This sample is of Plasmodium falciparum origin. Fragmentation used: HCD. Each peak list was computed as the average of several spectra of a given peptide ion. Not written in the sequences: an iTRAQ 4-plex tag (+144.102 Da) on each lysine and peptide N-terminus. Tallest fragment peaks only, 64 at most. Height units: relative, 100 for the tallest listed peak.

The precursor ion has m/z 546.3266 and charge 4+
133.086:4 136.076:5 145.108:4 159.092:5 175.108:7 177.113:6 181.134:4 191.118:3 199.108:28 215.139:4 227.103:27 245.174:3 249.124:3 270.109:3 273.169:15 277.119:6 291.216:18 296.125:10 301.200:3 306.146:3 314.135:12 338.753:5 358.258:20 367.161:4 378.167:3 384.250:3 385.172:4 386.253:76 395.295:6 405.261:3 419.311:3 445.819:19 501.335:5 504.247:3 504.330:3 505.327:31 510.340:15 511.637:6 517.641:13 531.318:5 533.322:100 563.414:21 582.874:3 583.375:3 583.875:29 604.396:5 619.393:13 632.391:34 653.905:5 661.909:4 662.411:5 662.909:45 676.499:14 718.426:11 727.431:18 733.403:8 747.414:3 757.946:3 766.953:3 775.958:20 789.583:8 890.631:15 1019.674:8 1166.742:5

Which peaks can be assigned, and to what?
145.108: cleaved tag | 199.108: int. PE-28 | 215.139: int. TL | 227.103: int. PE | 245.174: a2 | 249.124: int. FE-28 | 273.169: b2 | 277.119: int. FE | 291.216: y1 | 296.125: int. PES-18 | 306.146: int. SAF | 314.135: int. PES | 338.753: y3^2 | 358.258: a3 | 378.167: int. FET | 385.172: int. PESA | 386.253: b3 | 395.295: y4^2 | 445.819: y5^2 | 501.335: y6-18^2 | 505.327: a4 | 510.340: y6^2 | 517.641: y11^3 | 533.322: b4 | 563.414: y2 | 583.875: y7^2 | 604.396: a5 | 619.393: y8^2 | 632.391: b5 | 653.905: y9-18^2 | 662.909: y9^2 | 676.499: y3 | 718.426: y10-18^2 | 727.431: y10^2 | 766.953: y11-18^2 | 775.958: y11^2 | 789.583: y4 | 890.631: y5 | 1019.674: y6 | 1166.742: y7

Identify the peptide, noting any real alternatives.
- GALFVPESAFETLIKK, probability 99%

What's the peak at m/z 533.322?
For m/z 533.322, the assignment is b4: the first 4 residues (GALF), charge 1+.

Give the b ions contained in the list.
b2, b3, b4 and b5.